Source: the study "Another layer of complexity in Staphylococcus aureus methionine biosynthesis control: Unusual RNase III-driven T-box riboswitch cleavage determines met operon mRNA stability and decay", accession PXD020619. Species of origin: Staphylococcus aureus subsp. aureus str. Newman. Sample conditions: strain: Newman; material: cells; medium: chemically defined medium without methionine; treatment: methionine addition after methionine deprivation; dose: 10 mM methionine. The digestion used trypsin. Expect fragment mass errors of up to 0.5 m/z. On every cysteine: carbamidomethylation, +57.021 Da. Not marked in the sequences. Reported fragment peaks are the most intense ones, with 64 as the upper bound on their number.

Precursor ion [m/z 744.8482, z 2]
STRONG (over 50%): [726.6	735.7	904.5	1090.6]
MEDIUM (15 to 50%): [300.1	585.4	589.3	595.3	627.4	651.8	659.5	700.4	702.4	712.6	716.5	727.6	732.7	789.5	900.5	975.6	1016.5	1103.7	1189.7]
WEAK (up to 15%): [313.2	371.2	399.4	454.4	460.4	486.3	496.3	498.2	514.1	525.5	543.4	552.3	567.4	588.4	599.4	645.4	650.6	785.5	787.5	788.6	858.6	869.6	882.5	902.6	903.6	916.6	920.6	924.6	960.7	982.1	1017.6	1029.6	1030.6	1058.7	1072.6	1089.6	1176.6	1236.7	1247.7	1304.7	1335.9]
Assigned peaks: 313.2 y3 +AGR(+10.01) | 460.4 y4 +M(+15.99) | 589.3 y5 +E | 702.4 y6 +I | 789.5 y7 +S | 904.5 y8 +D | 975.6 y9 +A | 1090.6 y10 +D | 1189.7 y11 +V | 595.3 y11++ | 716.5 y13++ +EL | 300.1 b3 +GEL | 399.4 b4 +V | 585.4 b6 +DA | 700.4 b7 +D | 787.5 b8 +S | 900.5 b9 +I | 1029.6 b10 +E | 1176.6 b11 +M(+15.99) | 1247.7 b12 +A | 1304.7 b13 +G | 496.3 b5-H2O | 567.4 b6-H2O | 882.5 b9-H2O | 371.2 a4 | 486.3 a5 | 735.7 p-H2O++
Peptide call: GELVDADSIEM(+15.99)AGR(+10.01)
P(correct): 99%
Mass error: +1.1 ppm; Explained intensity: 54%; Protein match: Cell division protein FtsA (ftsA, P63764); Position in protein: 220-233; Species: Staphylococcus aureus